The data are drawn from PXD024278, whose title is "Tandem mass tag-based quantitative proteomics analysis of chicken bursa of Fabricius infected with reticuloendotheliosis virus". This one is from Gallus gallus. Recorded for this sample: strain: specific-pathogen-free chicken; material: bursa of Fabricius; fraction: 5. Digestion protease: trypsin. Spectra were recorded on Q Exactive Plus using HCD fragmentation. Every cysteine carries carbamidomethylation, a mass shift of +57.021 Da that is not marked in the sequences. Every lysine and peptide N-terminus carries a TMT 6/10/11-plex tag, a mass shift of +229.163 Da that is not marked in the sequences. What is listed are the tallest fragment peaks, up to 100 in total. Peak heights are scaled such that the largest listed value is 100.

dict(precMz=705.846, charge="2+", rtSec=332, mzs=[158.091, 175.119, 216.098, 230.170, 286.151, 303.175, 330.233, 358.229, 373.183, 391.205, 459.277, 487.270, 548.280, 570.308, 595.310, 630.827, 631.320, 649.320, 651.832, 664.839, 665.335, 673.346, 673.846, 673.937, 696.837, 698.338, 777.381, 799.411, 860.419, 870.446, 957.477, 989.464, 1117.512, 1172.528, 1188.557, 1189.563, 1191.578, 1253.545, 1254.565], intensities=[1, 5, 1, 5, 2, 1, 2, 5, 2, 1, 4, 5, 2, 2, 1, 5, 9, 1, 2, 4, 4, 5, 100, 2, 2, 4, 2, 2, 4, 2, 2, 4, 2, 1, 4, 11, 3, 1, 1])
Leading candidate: QEM(ox)QTASSQR, 0.95
Modified residues: oxidation on M3
Molecular formula: C52[13C]4H96N17[15N]O22S
Intensity explained: 76%
Bonds covered: 7 of 9
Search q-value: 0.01
Precursor neutral mass: 1409.677 Da
Assignments: 175.12: y1, 303.18: y2, 548.28: y5, 649.32: y6, 777.38: y7, 358.23: b1, 487.27: b2, 158.09: y1-NH3, 286.15: y2-NH3, 373.18: y3-NH3, 631.32: y6-H2O, 860.42: y8-CH4SO, 989.46: y9-CH4SO, 570.31: b3-CH4SO, 799.41: b5-CH4SO, 870.45: b6-CH4SO, 957.48: b7-CH4SO, 330.23: a1, 459.28: a2, 673.85: parent-CH4SO 2+, 696.84: parent-H2O 2+, 230.17: whole tag